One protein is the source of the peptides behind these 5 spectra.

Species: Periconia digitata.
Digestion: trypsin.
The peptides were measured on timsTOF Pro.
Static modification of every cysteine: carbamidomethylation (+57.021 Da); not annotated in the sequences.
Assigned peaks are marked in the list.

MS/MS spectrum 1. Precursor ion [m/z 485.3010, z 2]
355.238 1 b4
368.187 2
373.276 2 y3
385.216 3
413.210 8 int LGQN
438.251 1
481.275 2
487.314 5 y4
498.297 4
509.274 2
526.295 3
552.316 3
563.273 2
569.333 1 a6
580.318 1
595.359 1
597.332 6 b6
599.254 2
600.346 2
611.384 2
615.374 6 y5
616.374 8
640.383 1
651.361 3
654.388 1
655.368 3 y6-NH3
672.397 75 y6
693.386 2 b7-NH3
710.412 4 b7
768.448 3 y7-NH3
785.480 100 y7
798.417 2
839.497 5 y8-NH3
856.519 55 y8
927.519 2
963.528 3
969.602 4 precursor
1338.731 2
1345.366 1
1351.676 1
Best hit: LALGQNILK, almost certain, 99%

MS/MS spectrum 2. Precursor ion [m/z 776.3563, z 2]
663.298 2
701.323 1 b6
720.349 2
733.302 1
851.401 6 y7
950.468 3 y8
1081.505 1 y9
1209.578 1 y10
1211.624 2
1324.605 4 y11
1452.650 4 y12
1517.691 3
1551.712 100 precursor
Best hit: VQDQMVMNSTDKR, almost certain, 99%

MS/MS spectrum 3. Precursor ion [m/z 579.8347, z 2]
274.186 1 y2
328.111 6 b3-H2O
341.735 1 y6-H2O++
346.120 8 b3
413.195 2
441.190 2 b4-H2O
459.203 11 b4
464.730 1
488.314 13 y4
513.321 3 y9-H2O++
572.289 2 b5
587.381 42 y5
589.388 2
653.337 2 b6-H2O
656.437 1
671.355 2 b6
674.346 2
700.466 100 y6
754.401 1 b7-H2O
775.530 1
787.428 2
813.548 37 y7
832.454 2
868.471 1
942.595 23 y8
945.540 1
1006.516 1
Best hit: DTEILVTLVR, almost certain, 99%

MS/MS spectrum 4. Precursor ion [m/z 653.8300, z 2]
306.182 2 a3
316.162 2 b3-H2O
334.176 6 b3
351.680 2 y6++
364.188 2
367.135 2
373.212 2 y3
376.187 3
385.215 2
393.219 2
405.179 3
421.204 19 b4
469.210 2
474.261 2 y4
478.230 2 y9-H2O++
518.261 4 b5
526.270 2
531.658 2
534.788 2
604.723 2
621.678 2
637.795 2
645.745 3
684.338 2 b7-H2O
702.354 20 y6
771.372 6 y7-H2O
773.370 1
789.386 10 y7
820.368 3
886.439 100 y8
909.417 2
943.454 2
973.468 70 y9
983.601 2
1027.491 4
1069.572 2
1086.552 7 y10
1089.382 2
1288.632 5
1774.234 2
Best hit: GYISPSPMTPTR, highly likely, 90%

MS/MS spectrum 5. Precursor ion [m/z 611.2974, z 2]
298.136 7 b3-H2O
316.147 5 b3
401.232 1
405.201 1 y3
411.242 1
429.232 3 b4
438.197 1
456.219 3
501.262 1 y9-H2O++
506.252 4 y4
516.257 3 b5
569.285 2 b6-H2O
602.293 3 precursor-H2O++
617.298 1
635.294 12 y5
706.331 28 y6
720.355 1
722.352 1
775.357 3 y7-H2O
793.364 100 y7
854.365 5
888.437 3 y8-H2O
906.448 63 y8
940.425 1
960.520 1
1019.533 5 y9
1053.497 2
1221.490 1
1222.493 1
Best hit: DSILSAETETR, almost certain, 99%

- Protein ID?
  Uncharacterized protein (PDIGIT_LOCUS15512, A0A9W4XZE3).